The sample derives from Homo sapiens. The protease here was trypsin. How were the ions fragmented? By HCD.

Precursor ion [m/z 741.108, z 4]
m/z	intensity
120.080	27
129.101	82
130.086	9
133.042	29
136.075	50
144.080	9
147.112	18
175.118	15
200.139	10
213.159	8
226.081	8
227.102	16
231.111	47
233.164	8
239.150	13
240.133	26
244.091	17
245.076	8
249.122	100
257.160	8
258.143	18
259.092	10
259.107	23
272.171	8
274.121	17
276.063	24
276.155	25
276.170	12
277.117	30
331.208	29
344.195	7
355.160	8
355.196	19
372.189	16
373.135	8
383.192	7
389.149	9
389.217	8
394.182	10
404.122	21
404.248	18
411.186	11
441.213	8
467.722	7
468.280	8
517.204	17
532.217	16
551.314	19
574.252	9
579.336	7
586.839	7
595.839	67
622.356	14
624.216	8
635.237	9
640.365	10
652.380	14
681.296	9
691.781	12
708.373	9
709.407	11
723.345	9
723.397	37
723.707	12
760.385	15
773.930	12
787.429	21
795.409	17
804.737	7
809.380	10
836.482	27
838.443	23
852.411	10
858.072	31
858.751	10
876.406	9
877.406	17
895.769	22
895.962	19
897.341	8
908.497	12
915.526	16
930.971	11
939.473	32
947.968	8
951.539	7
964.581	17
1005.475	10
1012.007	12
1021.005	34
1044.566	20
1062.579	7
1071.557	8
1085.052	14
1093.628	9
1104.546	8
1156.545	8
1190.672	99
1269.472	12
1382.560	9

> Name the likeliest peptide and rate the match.
EFLC(+57.02)DQKYSDEENLPEKLTAFKEK
Chance of being right: 99%

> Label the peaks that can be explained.
120.080 (imm(F)), 129.101 (y(1)-18), 130.086 (y(1)-17), 133.042 (imm(C(cam))), 136.075 (imm(Y)), 147.112 (y(1)), 227.102 (internal-PE), 244.091 (internal-DQ), 245.076 (internal-DE), 249.122 (a(2)), 257.160 (internal-QK), 258.143 (y(2)-18), 259.092 (internal-EE), 259.107 (b(2)-18), 274.121 (internal-LC(+57.02)), 276.063 (internal-C(+57.02)D), 276.155 (y(2)), 276.170 (internal-FK), 277.117 (b(2)), 355.196 (internal-PEK), 372.189 (b(3)-18), 373.135 (internal-EEN), 389.149 (internal-LC(+57.02)D), 404.122 (internal-C(+57.02)DQ), 404.248 (y(3)), 468.280 (internal-LPEK), 517.204 (internal-LC(+57.02)DQ), 532.217 (b(4)-18), 551.314 (y(4)), 586.839 (y(10)-18^2), 595.839 (y(10)^2), 622.356 (y(5)), 640.365 (internal-PEKLTA), 652.380 (y(11)^2), 709.407 (y(12)^2), 723.397 (y(6)), 723.707 (y(18)^3), 773.930 (y(13)^2), 804.737 (y(20)^3), 836.482 (y(7)), 838.443 (y(14)^2), 858.072 (y(21)^3), 895.769 (y(22)^3), 895.962 (y(15)^2), 930.971 (y(16)-17^2), 939.473 (y(16)^2), 964.581 (y(8)), 1012.007 (y(17)-18^2), 1021.005 (y(17)^2), 1085.052 (y(18)^2), 1093.628 (y(9)), 1190.672 (y(10))

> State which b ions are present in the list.
b2.

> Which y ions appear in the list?
y1, y2, y3, y4, y5, y6, y7, y8, y9, y10, y11, y12, y13, y14, y15, y16, y17, y18, y20, y21 and y22.